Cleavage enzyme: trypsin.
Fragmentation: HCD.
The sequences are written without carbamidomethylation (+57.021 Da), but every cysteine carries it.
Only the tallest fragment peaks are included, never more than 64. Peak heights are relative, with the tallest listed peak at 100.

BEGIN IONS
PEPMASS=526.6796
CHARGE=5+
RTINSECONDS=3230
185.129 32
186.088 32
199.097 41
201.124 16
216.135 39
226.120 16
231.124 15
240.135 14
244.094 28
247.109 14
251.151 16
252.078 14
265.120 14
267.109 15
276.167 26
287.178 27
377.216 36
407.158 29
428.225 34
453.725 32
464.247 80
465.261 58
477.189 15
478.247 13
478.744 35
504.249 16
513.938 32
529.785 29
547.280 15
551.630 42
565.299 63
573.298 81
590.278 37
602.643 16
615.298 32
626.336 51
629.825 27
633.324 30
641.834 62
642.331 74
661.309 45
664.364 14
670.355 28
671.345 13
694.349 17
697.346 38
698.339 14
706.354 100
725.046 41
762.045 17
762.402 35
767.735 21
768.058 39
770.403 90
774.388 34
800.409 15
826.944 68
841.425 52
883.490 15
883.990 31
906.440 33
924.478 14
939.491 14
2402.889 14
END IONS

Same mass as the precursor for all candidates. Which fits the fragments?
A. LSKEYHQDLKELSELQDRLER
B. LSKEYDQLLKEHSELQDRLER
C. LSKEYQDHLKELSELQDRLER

Choice B, LSKEYDQLLKEHSELQDRLER. Count the b and y ions that match: 8 for A, 15 for B and 9 for C.

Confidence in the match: 0.99
Explained peaks:
ion	m/z
b2	201.12
y4^2+	287.18
int. YDQ	407.16
y10^3+	428.23
y7^2+	465.26
y12^3+	513.94
y8^2+	529.79
y13^3+	551.63
y9^2+	573.30
y10-17^2+	633.32
y10^2+	641.83
y10^2+ 13C	642.33
y16^3+	670.36
y5-17	671.35
y11-18^2+	697.35
y11^2+	706.35
y18^3+	767.74
y12^2+	770.40
y13^2+	826.94
y14^2+	883.49
y14^2+ 13C	883.99